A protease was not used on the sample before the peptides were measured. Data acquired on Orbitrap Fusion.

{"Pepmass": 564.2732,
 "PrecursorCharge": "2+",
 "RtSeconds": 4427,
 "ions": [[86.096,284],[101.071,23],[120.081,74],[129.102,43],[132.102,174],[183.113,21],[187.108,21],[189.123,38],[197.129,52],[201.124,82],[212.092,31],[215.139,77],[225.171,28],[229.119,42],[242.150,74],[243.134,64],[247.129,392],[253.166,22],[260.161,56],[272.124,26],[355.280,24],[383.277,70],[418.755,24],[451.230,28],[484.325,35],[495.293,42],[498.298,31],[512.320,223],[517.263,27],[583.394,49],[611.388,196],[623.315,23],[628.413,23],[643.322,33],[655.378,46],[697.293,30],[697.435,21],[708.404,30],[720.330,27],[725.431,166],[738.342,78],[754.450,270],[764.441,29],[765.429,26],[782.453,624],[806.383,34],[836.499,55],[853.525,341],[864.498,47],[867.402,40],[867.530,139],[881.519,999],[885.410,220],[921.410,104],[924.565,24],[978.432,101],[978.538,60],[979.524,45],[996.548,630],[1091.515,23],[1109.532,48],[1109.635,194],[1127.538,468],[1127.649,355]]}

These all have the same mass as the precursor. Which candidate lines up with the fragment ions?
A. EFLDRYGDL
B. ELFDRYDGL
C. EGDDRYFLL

Answer: B (ELFDRYDGL). Number of matched b and y ions: 4 for A, 6 for B and 1 for C.

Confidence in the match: confident, 99%
Fragment matches:
imm L/I 86.096
imm F 120.081
y1 132.102
y2 189.123
a2 215.139
b2 243.134
y5 623.315
b5-H2O 643.322
y6-H2O 720.330
y6 738.342
b6-H2O 806.383
y7-H2O 867.402
y7 885.410
b7-H2O 921.410
b8-H2O 978.432
prec 1127.538
Probable second peptide in the scan: RLIEVNGVDL [z=2] - y2 247.129, b3 383.277, b4 512.320, y5 517.263, b5 611.388, b6 725.431, b7 782.453, b8 881.519, b9 996.548